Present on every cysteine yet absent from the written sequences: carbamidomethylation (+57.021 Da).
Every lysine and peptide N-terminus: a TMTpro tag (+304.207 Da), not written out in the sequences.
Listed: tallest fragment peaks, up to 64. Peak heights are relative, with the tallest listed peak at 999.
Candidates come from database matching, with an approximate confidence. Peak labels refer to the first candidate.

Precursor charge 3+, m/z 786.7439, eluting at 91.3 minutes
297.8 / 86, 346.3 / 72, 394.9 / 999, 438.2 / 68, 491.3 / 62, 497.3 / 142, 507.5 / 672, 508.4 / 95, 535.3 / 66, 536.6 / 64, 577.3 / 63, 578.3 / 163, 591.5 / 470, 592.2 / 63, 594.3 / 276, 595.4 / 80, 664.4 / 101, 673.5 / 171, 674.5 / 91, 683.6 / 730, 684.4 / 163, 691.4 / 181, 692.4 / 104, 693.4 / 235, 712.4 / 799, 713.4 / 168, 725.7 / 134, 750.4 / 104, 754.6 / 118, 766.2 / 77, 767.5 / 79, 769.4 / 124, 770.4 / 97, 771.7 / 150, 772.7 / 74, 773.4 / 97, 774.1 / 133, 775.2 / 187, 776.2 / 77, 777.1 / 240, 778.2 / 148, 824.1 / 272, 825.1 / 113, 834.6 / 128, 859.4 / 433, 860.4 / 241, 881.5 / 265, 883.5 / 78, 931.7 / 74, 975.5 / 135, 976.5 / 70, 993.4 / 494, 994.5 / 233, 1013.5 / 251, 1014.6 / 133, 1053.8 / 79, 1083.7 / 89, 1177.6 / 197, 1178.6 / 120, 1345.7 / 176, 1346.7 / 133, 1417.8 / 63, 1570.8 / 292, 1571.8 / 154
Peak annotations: y(4) at 497.3; y(5) at 594.3; y(5)^2+ at 297.8; y(6) at 691.4; y(6)^2+ at 346.3; y(7)^2+ at 394.9; y(8) at 859.4; y(10) at 1013.5; y(10)^2+ at 507.5; y(12)^2+ at 591.5; y(14)^2+ at 683.6; y(17)^2+ at 824.1; b(3) at 712.4; b(6) at 993.4; b(8) at 1177.6; b(10) at 1345.7; b(12)^2+ at 750.4; b(13) at 1570.8; b(14)^2+ at 834.6; b(16)^2+ at 931.7; y(5)-NH3 at 577.3; b(6)-H2O at 975.5; b(10)-H2O^2+ at 664.4; b(13)-H2O^2+ at 777.1; b(19)-H2O^2+ at 1083.7; a(3) at 684.4; b(10)^2+ or y(6)-H2O at 673.5; y(5) iso1 at 595.4; y(6) iso1 at 692.4; b(3) iso1 at 713.4; y(8) iso1 at 860.4; b(6)-H2O iso1 at 976.5; b(6) iso1 at 994.5; y(10) iso1 at 1014.6; b(8) iso1 at 1178.6; b(10) iso1 at 1346.7; b(13) iso1 at 1571.8
Top candidate: DYEPPSPSPAPGAPPPPPQR
ID confidence: secure, 99%
Molecular formula: C101[13C]7H161N25[15N]2O32; Calculated mass: 2357.1977 Da; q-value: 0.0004; Protein match: Afadin (AFDN, P55196); Protein positions: 1691-1710; Protein's organism: Homo sapiens; Residues the ladder does not order: D1-E3, P4-S6, P7-S8, P9-A10, P11-G12, P17-R20

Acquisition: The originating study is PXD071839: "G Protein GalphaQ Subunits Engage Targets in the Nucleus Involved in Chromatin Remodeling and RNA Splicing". Sample source (organism): Homo sapiens. Recorded for this sample: strain: HEK293A; material: cells; extract: streptavidin pulldown of biotinylated proteins; multiplexed conditions: Galphaq(Q209L)-TurboID, Galphaq(wild type)-TurboID, TurboID-CaaX control. The protease here was trypsin. Mass spectrometer: Orbitrap Fusion. Fragmentation method: CID. The fragment scans are low resolution (about ±0.5 m/z).